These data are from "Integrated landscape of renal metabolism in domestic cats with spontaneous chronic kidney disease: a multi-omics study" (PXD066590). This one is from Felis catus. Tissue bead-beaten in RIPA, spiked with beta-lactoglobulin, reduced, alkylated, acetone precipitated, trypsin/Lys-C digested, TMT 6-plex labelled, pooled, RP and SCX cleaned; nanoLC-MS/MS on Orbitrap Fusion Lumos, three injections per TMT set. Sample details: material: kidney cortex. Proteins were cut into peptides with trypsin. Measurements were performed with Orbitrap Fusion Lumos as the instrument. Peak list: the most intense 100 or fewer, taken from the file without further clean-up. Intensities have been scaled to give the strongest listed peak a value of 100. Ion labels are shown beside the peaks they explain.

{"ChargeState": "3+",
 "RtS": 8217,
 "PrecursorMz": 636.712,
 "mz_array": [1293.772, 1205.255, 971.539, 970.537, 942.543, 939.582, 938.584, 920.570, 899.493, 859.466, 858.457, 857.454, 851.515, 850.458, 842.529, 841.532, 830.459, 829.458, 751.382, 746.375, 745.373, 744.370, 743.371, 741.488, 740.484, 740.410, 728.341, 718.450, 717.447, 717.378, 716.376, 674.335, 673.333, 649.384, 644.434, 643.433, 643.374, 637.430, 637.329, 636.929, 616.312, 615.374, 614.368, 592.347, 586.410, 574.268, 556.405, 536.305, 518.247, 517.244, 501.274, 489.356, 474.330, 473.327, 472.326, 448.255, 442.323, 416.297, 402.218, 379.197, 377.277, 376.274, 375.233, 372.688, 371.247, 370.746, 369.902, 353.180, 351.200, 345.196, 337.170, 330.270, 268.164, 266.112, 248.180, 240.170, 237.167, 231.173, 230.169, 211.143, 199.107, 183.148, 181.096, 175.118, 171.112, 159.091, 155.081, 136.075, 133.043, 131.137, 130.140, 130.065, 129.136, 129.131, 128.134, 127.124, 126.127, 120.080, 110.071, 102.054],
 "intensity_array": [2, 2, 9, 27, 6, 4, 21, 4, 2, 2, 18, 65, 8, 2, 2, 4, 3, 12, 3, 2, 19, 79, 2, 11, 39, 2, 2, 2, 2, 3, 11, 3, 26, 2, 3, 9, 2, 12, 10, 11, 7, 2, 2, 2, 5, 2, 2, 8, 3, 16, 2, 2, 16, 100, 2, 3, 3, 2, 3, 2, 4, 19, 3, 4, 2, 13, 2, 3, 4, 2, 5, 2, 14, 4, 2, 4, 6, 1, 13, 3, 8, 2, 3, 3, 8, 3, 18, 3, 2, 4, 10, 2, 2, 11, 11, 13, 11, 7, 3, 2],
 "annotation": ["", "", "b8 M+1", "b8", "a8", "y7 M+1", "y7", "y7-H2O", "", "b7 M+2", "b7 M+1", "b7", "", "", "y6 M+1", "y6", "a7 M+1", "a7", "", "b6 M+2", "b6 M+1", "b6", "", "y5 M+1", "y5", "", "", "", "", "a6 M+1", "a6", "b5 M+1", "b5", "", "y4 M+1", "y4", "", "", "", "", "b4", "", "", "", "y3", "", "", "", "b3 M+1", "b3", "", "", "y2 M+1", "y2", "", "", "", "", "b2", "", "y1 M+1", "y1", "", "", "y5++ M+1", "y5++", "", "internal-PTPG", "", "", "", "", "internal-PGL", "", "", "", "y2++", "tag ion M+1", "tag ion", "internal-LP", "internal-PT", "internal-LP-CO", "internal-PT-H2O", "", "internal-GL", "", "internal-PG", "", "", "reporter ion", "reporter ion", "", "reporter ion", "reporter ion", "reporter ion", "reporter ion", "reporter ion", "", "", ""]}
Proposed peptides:
  (+229.16)-GDDVGALLPTPGLPK(+229.16), 99%
Elemental formula: C81[13C]8H148N18[15N]2O25; Calculated monoisotopic mass: 1907.1134 Da; Share of listed intensity explained: 82%; Cleavages seen: 13 of 14; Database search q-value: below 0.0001; Observed mass: 1907.114 Da; Order taken from the database: G1-D2